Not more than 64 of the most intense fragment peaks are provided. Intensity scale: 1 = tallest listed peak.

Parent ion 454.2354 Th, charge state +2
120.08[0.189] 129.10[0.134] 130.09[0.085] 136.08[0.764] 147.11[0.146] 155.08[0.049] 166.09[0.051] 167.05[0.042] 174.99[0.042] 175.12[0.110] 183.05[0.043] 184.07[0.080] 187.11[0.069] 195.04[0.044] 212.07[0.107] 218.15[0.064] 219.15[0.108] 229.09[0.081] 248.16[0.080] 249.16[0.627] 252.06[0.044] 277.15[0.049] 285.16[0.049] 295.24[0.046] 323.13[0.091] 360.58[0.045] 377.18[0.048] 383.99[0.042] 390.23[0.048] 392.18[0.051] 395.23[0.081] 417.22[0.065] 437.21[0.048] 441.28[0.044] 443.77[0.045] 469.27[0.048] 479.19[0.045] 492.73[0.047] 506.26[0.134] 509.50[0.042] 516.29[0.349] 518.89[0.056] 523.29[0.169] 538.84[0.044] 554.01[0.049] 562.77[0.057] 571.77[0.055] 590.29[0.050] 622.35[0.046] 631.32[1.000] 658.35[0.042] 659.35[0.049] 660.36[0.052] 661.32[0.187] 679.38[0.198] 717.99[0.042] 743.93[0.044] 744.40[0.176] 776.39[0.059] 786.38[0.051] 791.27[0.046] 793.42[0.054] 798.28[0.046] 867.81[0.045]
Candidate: NNGVQFTK
Probability: 99%
PTMs: none
Molecular formula: C39H62N12O13
Mass error: +0.3 ppm
Share of listed intensity explained: 24%
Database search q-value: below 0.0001
Protein match: plant cystathionine gamma-synthase (CHLRE_03g144627v5, A8J355)
Fragment matches:
120.08[0.189][imm. F] 129.10[0.134][y1-H2O] 130.09[0.085][y1-NH3] 136.08[0.764][n/a] 147.11[0.146][y1] 155.08[0.049][n/a] 166.09[0.051][n/a] 167.05[0.042][n/a] 174.99[0.042][n/a] 175.12[0.110][n/a] 183.05[0.043][n/a] 184.07[0.080][n/a] 187.11[0.069][n/a] 195.04[0.044][n/a] 212.07[0.107][b2-NH3] 218.15[0.064][n/a] 219.15[0.108][n/a] 229.09[0.081][b2] 248.16[0.080][y2] 249.16[0.627][n/a] 252.06[0.044][n/a] 277.15[0.049][n/a] 285.16[0.049][int(GVQ)] 295.24[0.046][n/a] 323.13[0.091][n/a] 360.58[0.045][n/a] 377.18[0.048][int(QFT)] 383.99[0.042][n/a] 390.23[0.048][n/a] 392.18[0.051][n/a] 395.23[0.081][y3] 417.22[0.065][n/a] 437.21[0.048][n/a] 441.28[0.044][n/a] 443.77[0.045][n/a] 469.27[0.048][n/a] 479.19[0.045][n/a] 492.73[0.047][n/a] 506.26[0.134][y4-NH3] 509.50[0.042][n/a] 516.29[0.349][n/a] 518.89[0.056][n/a] 523.29[0.169][y4] 538.84[0.044][n/a] 554.01[0.049][n/a] 562.77[0.057][n/a] 571.77[0.055][n/a] 590.29[0.050][n/a] 622.35[0.046][y5] 631.32[1.000][n/a] 658.35[0.042][n/a] 659.35[0.049][n/a] 660.36[0.052][n/a] 661.32[0.187][n/a] 679.38[0.198][y6] 717.99[0.042][n/a] 743.93[0.044][n/a] 744.40[0.176][n/a] 776.39[0.059][y7-NH3] 786.38[0.051][n/a] 791.27[0.046][n/a] 793.42[0.054][y7] 798.28[0.046][n/a] 867.81[0.045][n/a]

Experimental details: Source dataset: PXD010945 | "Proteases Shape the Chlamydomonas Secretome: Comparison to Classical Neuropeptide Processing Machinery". Taxon: Chlamydomonas reinhardtii. The sample: material: soluble secretome of mating gametes; extract: SDS-PAGE gel slice, tryptic digest. Proteins were digested with trypsin. Acquisition was done on Orbitrap Fusion.